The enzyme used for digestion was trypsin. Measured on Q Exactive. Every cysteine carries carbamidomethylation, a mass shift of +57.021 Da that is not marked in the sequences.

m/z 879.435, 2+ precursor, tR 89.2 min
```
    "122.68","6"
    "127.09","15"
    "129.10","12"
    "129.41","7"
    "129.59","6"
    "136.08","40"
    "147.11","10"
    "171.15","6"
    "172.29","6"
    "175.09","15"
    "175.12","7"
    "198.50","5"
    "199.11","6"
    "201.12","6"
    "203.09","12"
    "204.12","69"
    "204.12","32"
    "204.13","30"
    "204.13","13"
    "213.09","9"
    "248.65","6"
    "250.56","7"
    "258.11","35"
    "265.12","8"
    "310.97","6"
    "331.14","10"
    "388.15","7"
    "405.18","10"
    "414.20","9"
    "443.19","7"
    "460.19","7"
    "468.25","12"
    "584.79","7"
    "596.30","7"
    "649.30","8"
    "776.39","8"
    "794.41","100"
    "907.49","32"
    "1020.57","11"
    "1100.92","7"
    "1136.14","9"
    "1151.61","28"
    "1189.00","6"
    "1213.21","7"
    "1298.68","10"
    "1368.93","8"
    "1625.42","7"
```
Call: AMQEFMLLPTGASSFK - 0.99
Modified residues: none
Formula: C79H124N18O23S2
Matched intensity: 43%
Bond coverage: 10 of 15
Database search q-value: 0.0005
Neutral mass: 1756.855 Da
Cleavage: one end was not made by the enzyme
What each peak is:
129.10  y1-18
147.11  y1
175.09  a2
203.09  b2
331.14  b3
405.18  internal QEF
414.20  internal PTGAS
460.19  b4
468.25  y4
596.30  y6
776.39  y8-18
794.41  y8
907.49  y9
1020.57  y10
1151.61  y11
1298.68  y12